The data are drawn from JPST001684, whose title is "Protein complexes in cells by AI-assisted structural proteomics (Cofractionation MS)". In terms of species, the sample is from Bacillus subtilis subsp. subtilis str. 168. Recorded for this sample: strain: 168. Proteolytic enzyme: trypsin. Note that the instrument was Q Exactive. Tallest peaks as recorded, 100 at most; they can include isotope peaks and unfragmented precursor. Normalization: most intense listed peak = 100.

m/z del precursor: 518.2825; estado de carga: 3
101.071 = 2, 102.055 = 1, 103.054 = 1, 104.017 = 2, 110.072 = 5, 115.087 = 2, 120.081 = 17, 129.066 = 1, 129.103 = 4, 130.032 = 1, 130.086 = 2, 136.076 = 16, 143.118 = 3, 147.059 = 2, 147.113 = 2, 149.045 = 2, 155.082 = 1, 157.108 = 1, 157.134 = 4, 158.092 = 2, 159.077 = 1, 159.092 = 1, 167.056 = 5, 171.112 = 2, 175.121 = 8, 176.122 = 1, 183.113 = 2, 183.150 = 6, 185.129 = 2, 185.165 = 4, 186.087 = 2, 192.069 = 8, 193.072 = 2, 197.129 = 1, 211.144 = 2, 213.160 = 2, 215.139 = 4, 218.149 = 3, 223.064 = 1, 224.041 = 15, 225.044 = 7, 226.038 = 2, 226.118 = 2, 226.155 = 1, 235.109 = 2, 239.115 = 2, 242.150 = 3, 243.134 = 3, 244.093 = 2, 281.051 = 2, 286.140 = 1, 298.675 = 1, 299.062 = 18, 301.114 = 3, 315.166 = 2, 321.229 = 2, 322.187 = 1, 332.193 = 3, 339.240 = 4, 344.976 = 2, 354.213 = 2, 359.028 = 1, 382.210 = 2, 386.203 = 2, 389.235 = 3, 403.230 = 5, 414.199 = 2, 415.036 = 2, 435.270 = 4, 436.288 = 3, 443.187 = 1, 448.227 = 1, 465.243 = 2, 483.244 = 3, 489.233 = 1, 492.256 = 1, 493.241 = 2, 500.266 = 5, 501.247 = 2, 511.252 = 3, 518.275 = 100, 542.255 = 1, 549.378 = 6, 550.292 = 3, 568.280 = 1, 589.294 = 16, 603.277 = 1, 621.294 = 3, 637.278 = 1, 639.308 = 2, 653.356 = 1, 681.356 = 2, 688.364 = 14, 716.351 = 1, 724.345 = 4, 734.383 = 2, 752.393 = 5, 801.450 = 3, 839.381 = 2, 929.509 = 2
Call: IEGGGPIGAIVADANAK [0.99]
Mass error: -0.0 ppm
Cleavages seen: 12 of 16
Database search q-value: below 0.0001
Protein match: 33 kDa chaperonin (hslO, P37565)
Position in protein: 66-82
Protein's organism: Bacillus subtilis
Precursor neutral mass: 1551.826 Da
Labelled peaks:
y(6): 589.294
y(7): 688.364
b(9): 752.393
y(4): 403.230
a(2): 215.139
y(1)-H2O: 129.103
y(2): 218.149
y(3): 332.193
int(IGA): 242.150
b(2): 243.134
y(8): 801.450
b(6): 511.252
int(DAN): 301.114
b(8): 681.356
y(1): 147.113
b(5): 414.199
y(4)-NH3: 386.203
b(9)-H2O: 734.383
y(10): 929.509
y(3)-NH3: 315.166
y(1)-NH3: 130.086
b(6)-H2O: 493.241
int(EGG): 244.093
imm(E): 102.055
int(VAD): 286.140